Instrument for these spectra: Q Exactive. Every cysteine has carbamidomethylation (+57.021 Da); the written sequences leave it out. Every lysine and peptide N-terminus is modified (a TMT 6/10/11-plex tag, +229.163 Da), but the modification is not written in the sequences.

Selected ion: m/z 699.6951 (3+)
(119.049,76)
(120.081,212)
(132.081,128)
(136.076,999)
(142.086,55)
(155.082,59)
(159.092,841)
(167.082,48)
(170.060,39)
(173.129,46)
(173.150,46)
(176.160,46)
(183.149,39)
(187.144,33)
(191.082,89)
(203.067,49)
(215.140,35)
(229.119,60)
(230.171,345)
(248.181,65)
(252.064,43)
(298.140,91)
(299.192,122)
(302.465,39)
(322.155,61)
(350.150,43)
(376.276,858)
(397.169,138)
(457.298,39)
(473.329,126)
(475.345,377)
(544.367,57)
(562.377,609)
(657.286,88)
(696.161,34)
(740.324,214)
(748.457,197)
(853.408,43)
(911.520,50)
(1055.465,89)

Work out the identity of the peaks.
136.08 (Imm-Y), 159.09 (Imm-W), 187.14 (int. TL-CO), 203.07 (int. DS), 215.14 (int. TL), 229.12 (int. LD), 230.17 (cleaved tag), 322.16 (int. YW-CO), 350.15 (int. YW), 376.28 (y1), 397.17 (b1), 475.35 (y2), 544.37 (y3-H2O), 562.38 (y3), 657.29 (b3), 740.32 (b4-H2O), 748.46 (y4), 853.41 (b5-H2O), 911.52 (y5), 1055.47 (b7-H2O)

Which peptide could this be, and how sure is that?
S(ph)PYTLDSLYWSVK
Assignment confidence: 95%

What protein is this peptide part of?
Ribosomal biogenesis protein LAS1L (LAS1L, Q9Y4W2), residues 528 to 540.

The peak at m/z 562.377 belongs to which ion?
m/z 562.377 is labelled y3, which refers to the last 3 residues (SVK), charge 1+.

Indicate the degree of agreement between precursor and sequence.
Taking 699.6952 as the calculated m/z, the error equals -0.1 ppm.